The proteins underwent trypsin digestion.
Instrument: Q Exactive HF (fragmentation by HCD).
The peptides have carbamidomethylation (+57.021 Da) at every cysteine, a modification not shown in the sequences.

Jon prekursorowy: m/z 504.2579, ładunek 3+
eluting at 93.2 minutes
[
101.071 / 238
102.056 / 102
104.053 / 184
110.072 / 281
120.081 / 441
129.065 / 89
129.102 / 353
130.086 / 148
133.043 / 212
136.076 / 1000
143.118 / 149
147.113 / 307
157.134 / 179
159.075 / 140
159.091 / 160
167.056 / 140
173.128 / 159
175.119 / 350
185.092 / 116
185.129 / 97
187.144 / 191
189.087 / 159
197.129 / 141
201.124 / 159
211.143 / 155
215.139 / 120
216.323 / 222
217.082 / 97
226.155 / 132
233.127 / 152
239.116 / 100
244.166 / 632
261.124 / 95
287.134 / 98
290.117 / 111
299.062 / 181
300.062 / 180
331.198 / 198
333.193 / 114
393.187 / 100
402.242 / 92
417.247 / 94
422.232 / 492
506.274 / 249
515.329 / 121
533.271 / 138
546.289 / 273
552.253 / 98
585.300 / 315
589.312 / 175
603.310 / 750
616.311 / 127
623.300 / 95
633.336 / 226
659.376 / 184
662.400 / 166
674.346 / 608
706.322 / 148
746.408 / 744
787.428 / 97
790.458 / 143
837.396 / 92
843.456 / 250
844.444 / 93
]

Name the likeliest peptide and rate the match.
* TGMYVATLAGSQSPK - 0.99

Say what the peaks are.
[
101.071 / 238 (Q immonium)
102.056 / 102 (?)
104.053 / 184 (M immonium)
110.072 / 281 (?)
120.081 / 441 (?)
129.065 / 89 (?)
129.102 / 353 (y_1-H2O)
130.086 / 148 (y_1-NH3)
133.043 / 212 (?)
136.076 / 1000 (Y immonium)
143.118 / 149 (?)
147.113 / 307 (y_1)
157.134 / 179 (?)
159.075 / 140 (b_2)
159.091 / 160 (?)
167.056 / 140 (?)
173.128 / 159 (?)
175.119 / 350 (?)
185.092 / 116 (?)
185.129 / 97 (?)
187.144 / 191 (?)
189.087 / 159 (?)
197.129 / 141 (?)
201.124 / 159 (?)
211.143 / 155 (?)
215.139 / 120 (?)
216.323 / 222 (?)
217.082 / 97 (?)
226.155 / 132 (y_2-H2O)
233.127 / 152 (?)
239.116 / 100 (?)
244.166 / 632 (y_2)
261.124 / 95 (?)
287.134 / 98 (?)
290.117 / 111 (b_3)
299.062 / 181 (?)
300.062 / 180 (?)
331.198 / 198 (y_3)
333.193 / 114 (?)
393.187 / 100 (?)
402.242 / 92 (?)
417.247 / 94 (?)
422.232 / 492 (?)
506.274 / 249 (?)
515.329 / 121 (?)
533.271 / 138 (?)
546.289 / 273 (y_5)
552.253 / 98 (b_5)
585.300 / 315 (y_6-H2O)
589.312 / 175 (?)
603.310 / 750 (y_6)
616.311 / 127 (?)
623.300 / 95 (?)
633.336 / 226 (?)
659.376 / 184 (?)
662.400 / 166 (?)
674.346 / 608 (y_7)
706.322 / 148 (b_7-H2O)
746.408 / 744 (?)
787.428 / 97 (y_8)
790.458 / 143 (?)
837.396 / 92 (?)
843.456 / 250 (?)
844.444 / 93 (?)
]